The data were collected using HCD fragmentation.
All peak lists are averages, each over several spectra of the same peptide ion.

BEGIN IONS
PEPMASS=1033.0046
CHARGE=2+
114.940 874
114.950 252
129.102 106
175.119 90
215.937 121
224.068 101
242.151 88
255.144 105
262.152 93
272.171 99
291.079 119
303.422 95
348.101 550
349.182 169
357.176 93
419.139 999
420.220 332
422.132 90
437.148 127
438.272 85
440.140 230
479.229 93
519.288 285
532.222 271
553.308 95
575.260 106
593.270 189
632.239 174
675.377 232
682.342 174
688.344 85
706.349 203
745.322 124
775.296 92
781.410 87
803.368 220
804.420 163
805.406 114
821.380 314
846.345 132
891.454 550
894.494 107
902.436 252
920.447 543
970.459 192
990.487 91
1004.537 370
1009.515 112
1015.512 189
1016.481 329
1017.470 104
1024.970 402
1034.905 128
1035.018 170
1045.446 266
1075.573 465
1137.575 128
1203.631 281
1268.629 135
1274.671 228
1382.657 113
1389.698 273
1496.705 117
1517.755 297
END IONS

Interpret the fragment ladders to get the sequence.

The precursor ion at m/z 1033.0046 carries charge 2+, so its neutral mass is 2063.995 Da.

Starting from water plus a proton (19.018), the y series reads from the C-terminus:
y1 175.119: +156.101 = R
y2 262.152: +87.033 = S
y3 349.182: +87.030 = S
y4 420.220: +71.038 = A
y5 519.288: +99.068 = V
y? 675.377: +156.089 = a gap that may be R, or G + V (this step gives no order)
y? 804.420: +129.043 = E
y? 891.454: +87.034 = S
y? 1004.537: +113.083 = L/I
y? 1075.573: +71.036 = A
y? 1203.631: +128.058 = Q
y? 1274.671: +71.040 = A
y? 1389.698: +115.027 = D
Whole peptide (MH+) minus the last y ion: 675.30 = unidentified residues

Result: {675.30}DAQALSE{156.089}VASSR, incomplete where a mass is shown. Any L could be I.

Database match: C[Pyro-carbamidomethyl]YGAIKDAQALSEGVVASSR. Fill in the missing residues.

C[Pyro-carbamidomethyl]YGAIK weighs 675.305, for the gap of 675.30.
GV weighs 156.090, for the gap of 156.089.
Calculated mass 2063.995 Da; observed 2063.995 Da.

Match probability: 99%
Fragment matches:
891.454 → y9
1075.573 → y11
1004.537 → y10
420.220 → y4
519.288 → y5
1203.631 → y12
1389.698 → y14
902.436 → b18 2+
675.377 → y7
1274.671 → y13
349.182 → y3
804.420 → y8
262.152 → y2
175.119 → y1
242.151 → int GAI